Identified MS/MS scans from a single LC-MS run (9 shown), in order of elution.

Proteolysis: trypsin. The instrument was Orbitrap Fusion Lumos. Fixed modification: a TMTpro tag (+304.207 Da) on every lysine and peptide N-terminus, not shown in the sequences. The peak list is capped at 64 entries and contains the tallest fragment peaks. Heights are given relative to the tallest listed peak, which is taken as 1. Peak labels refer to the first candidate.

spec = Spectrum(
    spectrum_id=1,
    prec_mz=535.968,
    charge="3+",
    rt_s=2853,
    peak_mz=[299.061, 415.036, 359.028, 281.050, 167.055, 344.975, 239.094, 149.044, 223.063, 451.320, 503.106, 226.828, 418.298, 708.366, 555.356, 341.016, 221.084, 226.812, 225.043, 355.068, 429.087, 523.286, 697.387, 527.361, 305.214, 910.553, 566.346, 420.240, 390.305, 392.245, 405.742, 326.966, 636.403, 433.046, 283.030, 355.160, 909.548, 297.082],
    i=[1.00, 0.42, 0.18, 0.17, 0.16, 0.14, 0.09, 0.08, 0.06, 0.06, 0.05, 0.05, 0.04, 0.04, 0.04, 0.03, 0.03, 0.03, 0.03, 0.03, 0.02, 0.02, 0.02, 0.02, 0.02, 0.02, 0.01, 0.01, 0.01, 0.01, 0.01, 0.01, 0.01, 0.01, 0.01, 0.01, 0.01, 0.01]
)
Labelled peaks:
451.320	y1 +K
566.346	y2 +D
697.387	y3 +M
418.298	b1 +I
555.356	b2 +H
390.305	a1
527.361	a2
305.214	whole tag
Suggested sequence: IHPGEAMDK
ID confidence: 0.90
Elemental formula: C58[13C]14H118N14[15N]4O20S
Share of listed intensity explained: 7%
Backbone bonds with an ion: 5 of 8
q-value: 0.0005
Residues whose order the peaks leave open: P3-A6

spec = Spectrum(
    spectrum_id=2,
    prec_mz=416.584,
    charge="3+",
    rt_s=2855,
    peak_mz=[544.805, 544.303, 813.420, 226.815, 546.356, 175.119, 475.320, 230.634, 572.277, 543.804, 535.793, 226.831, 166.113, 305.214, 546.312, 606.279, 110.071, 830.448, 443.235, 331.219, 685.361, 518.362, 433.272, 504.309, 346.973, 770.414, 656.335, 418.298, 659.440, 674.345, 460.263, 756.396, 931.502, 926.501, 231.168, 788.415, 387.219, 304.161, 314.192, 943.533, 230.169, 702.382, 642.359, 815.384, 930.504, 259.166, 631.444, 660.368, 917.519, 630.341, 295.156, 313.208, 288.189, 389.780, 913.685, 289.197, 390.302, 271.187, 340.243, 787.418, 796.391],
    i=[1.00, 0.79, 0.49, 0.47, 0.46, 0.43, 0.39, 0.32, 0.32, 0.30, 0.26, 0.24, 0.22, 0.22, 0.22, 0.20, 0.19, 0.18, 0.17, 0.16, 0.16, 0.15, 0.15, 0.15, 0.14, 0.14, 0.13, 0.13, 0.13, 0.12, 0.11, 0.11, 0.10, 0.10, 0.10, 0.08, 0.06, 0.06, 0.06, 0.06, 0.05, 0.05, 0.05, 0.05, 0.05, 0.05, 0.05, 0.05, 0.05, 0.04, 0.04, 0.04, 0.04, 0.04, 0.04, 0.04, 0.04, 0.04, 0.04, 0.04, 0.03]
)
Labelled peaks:
175.119	y1 +R
331.219	y2 +R
166.113	y2++
460.263	y3 +E
230.634	y3++
295.156	y4++ +E
702.382	y5 +L
387.219	y6++ +A
830.448	y7 +G
418.298	b1 +L
475.320	b2 +G
546.356	b3 +A
659.440	b4 +L
917.519	b6 +EE
313.208	y2-H2O
314.192	y2-NH3
443.235	y3-NH3
572.277	y4-NH3
685.361	y5-NH3
756.396	y6-NH3
813.420	y7-NH3
390.302	a1
518.362	a3
631.444	a4
305.214	whole tag
Suggested sequence: LGALEERR
ID confidence: 0.99
Elemental formula: C47[13C]7H95N15[15N]2O16
Share of listed intensity explained: 45%
Backbone bonds with an ion: 7 of 7
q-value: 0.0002
Residues whose order the peaks leave open: none

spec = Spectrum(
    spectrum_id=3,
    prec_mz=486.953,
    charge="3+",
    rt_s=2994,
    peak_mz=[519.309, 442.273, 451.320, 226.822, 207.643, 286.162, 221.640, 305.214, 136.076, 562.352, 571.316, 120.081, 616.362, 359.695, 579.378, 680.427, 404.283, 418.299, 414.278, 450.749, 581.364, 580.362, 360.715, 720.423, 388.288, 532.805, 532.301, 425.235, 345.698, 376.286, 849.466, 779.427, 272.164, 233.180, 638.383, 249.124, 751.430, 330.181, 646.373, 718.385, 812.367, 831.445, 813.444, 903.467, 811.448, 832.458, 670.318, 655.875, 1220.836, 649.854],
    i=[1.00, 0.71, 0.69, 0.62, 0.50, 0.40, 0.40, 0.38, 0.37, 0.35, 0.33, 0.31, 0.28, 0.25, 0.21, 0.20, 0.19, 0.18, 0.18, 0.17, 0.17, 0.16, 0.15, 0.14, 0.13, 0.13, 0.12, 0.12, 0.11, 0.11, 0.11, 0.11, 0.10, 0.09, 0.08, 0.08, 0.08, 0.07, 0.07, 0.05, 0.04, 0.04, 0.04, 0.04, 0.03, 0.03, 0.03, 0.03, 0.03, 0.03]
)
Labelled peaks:
451.320	y1 +K
579.378	y2 +Q
680.427	y3 +T
404.283	b1 +V
519.309	b2 +D
616.362	b3 +P
779.427	b4 +Y
562.352	y2-NH3
376.286	a1
751.430	a4
136.076	imm. Y
305.214	whole tag
Suggested sequence: VDPYTQK
ID confidence: 0.99
Elemental formula: C54[13C]14H109N11[15N]4O19
Share of listed intensity explained: 39%
Backbone bonds with an ion: 6 of 6
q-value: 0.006
Residues whose order the peaks leave open: none

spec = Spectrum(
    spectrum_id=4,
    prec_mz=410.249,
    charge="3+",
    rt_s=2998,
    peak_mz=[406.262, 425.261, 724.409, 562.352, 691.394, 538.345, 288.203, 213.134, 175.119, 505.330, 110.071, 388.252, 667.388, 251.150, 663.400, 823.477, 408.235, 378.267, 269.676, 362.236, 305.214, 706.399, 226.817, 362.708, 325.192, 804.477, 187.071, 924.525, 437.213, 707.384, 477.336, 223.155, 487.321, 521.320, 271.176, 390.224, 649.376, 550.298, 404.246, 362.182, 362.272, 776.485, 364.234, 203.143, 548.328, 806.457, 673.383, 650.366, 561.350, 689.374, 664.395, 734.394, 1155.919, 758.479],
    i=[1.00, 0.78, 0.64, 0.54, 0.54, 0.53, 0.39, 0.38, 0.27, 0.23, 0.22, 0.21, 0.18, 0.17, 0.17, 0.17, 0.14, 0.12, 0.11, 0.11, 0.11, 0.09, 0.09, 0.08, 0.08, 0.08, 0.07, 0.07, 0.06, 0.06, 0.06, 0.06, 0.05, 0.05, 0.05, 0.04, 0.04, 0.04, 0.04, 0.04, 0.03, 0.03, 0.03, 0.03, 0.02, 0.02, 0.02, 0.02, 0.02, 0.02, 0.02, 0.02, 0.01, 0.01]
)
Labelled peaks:
175.119	y1 +R
288.203	y2 +L
425.261	y3 +H
213.134	y3++
538.345	y4 +L
269.676	y4++
667.388	y5 +E
724.409	y6 +G
362.708	y6++
823.477	y7 +V
406.262	b1 +T
505.330	b2 +V
562.352	b3 +G
691.394	b4 +E
804.477	b5 +L
271.176	y2-NH3
408.235	y3-NH3
521.320	y4-NH3
649.376	y5-H2O
650.366	y5-NH3
325.192	y5-H2O++
706.399	y6-H2O
707.384	y6-NH3
806.457	y7-NH3
487.321	b2-H2O
673.383	b4-H2O
378.267	a1
477.336	a2
663.400	a4
776.485	a5
404.246	precursor-H2O+++
187.071	int(GE)
223.155	int(LH-CO)
251.150	int(LH)
364.234	int(LHL)
437.213	int(GELH)
110.071	imm. H
305.214	whole tag
Suggested sequence: TVGELHLR
ID confidence: 0.99
Elemental formula: C48[13C]7H94N14[15N]2O15
Share of listed intensity explained: 91%
Backbone bonds with an ion: 7 of 7
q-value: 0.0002
Residues whose order the peaks leave open: none

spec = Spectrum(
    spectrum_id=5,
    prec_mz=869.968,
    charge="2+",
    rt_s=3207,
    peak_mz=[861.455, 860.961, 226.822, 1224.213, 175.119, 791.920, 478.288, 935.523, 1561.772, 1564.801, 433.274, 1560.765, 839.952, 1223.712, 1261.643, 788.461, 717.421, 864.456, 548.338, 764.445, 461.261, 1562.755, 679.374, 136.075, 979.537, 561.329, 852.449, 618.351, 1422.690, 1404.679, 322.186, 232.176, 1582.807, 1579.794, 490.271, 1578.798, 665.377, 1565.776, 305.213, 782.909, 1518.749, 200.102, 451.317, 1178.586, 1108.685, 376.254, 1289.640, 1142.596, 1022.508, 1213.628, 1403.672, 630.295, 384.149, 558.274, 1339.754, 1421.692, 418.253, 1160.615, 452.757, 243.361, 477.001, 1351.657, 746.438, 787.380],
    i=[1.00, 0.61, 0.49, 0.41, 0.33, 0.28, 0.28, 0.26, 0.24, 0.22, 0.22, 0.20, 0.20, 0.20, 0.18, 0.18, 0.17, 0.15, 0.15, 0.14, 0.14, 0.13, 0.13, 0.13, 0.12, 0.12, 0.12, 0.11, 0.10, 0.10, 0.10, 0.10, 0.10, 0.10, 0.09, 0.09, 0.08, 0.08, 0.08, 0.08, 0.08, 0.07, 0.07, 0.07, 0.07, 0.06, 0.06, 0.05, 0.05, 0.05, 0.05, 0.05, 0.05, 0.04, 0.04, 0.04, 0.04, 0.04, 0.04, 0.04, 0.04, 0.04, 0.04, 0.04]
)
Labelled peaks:
175.119	y1 +R
478.288	y3 +FR
1022.508	y8
1178.586	y10 +GV
433.274	b1 +Q
561.329	b2 +Q
618.351	b3 +G
717.421	b4 +V
788.461	b5 +A
935.523	b6 +F
1261.643	b9 +PND
1564.801	b11 +FR
782.909	b11++
461.261	y3-NH3
787.380	y6-NH3
1289.640	y11-NH3
860.961	precursor-H2O++
861.455	precursor-NH3++
630.295	int(PNDFR)
305.213	whole tag
Suggested sequence: QQGVAFPNDFRR
ID confidence: 0.99
Elemental formula: C71[13C]7H120N22[15N]2O21
Share of listed intensity explained: 46%
Backbone bonds with an ion: 8 of 11
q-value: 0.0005
Residues whose order the peaks leave open: P7-D9, F10-R11

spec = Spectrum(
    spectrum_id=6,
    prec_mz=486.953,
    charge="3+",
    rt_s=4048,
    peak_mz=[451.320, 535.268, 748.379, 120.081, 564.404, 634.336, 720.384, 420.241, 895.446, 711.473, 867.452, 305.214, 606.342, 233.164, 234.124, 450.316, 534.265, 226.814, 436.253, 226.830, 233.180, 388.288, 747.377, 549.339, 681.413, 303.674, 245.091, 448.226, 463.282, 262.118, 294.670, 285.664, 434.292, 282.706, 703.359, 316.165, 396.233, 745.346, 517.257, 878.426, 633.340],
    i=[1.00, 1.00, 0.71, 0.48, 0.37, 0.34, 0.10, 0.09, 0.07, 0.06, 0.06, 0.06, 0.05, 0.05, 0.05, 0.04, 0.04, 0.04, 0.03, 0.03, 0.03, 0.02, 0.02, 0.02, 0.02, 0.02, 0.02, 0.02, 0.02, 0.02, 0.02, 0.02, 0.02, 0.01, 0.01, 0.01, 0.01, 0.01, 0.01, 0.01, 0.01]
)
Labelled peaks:
451.320	y1 +K
564.404	y2 +L
282.706	y2++
711.473	y3 +F
420.241	b1 +D
535.268	b2 +D
634.336	b3 +V
748.379	b4 +N
895.446	b5 +F
434.292	y1-NH3
517.257	b2-H2O
878.426	b5-NH3
606.342	a3
720.384	a4
867.452	a5
234.124	int(NF-CO)
262.118	int(NF)
120.081	imm. F
305.214	whole tag
Suggested sequence: DDVNFLK
ID confidence: 0.99
Elemental formula: C54[13C]14H109N11[15N]4O19
Share of listed intensity explained: 90%
Backbone bonds with an ion: 6 of 6
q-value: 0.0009
Residues whose order the peaks leave open: none

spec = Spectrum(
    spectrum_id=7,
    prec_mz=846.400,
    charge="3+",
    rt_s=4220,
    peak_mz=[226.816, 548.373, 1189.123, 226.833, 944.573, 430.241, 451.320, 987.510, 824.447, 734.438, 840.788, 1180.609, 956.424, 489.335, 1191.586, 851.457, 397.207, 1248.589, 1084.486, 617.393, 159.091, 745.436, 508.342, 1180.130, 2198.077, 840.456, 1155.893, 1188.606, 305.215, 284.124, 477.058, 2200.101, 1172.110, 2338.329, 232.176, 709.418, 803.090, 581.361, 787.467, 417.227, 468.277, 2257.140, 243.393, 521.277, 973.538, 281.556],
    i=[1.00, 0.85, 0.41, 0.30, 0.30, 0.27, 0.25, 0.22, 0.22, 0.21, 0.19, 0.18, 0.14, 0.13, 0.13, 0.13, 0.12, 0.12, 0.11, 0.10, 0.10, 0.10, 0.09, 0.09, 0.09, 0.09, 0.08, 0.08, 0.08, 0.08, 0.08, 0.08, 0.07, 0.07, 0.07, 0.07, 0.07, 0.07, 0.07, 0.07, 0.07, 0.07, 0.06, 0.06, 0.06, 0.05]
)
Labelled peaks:
430.241	y4
956.424	y8
1084.486	y9 +Q
489.335	b2 +AL
617.393	b3 +Q
851.457	b5 +SM[+15.9949]
787.467	b5-CH4SO
973.538	b6-CH4SO
159.091	imm. W
305.215	whole tag
Suggested sequence: ALQSM[+15.9949]WETWQEMHEPGTR
ID confidence: 0.90
Elemental formula: C104[13C]7H166N28[15N]2O34S2
Share of listed intensity explained: 16%
Backbone bonds with an ion: 6 of 17
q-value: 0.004
Residues whose order the peaks leave open: A1-L2, S4-M5, W6-W9, E11-E14, P15-R18

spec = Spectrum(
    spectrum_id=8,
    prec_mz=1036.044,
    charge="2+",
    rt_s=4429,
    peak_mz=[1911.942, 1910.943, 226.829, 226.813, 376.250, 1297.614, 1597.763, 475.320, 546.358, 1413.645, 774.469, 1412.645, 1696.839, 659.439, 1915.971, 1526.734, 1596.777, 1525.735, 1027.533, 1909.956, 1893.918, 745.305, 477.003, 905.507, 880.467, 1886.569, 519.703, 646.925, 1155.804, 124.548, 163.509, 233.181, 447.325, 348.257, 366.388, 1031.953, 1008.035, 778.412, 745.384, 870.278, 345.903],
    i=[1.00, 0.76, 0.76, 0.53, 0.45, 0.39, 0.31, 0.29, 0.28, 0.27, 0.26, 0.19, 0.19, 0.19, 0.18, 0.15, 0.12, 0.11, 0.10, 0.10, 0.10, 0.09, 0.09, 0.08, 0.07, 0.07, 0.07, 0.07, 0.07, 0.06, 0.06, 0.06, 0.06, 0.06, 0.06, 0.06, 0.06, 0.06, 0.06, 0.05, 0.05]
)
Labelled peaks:
778.412	y7
1297.614	y12
1412.645	y13 +D
1525.735	y14 +I
1596.777	y15 +A
376.250	b1 +A
475.320	b2 +V
546.358	b3 +A
659.439	b4 +I
774.469	b5 +D
905.507	b6 +M
348.257	a1
447.325	a2
1027.533	precursor-NH3++
1413.645	y13 M+1
1526.734	y14 M+1
Suggested sequence: AVAIDMESATIAAQGYR
ID confidence: 0.90
Elemental formula: C83[13C]7H148N22[15N]2O29S
Share of listed intensity explained: 38%
Backbone bonds with an ion: 7 of 16
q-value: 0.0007
Residues whose order the peaks leave open: E7-T10, I11-R17

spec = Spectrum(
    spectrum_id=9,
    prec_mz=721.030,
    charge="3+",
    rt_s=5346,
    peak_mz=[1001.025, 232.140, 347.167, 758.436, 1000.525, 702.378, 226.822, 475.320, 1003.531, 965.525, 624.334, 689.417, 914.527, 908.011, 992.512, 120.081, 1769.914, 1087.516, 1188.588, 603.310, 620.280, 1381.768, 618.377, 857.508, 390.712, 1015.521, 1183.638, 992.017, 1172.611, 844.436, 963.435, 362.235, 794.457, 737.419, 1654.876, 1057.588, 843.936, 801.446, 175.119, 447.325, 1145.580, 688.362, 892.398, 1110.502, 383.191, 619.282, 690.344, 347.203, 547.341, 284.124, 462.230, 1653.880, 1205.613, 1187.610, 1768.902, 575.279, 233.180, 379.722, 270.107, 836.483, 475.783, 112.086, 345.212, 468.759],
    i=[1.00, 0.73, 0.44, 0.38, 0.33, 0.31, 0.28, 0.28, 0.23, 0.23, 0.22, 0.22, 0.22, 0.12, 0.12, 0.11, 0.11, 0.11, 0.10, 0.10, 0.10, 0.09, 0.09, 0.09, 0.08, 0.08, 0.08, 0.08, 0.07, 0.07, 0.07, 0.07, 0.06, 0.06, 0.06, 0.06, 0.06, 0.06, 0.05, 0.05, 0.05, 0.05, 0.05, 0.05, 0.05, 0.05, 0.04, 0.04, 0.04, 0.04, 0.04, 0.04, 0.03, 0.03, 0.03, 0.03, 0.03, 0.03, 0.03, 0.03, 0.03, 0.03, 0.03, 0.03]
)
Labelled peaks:
175.119	y1 +R
347.203	y3 +AT
462.230	y4 +D
690.344	y6 +LD
892.398	y8 +SD
963.435	y9 +A
1110.502	y10 +F
547.341	b2 +EL
618.377	b3 +A
689.417	b4 +A
836.483	b5 +F
112.086	imm. R-NH3
120.081	imm. F
Suggested sequence: ELAAFSQFASDLDDATR
ID confidence: 0.90
Elemental formula: C88[13C]7H146N22[15N]2O33
Share of listed intensity explained: 11%
Backbone bonds with an ion: 11 of 16
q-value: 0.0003
Residues whose order the peaks leave open: E1-L2, S6-Q7, S10-D11, L12-D13, A15-T16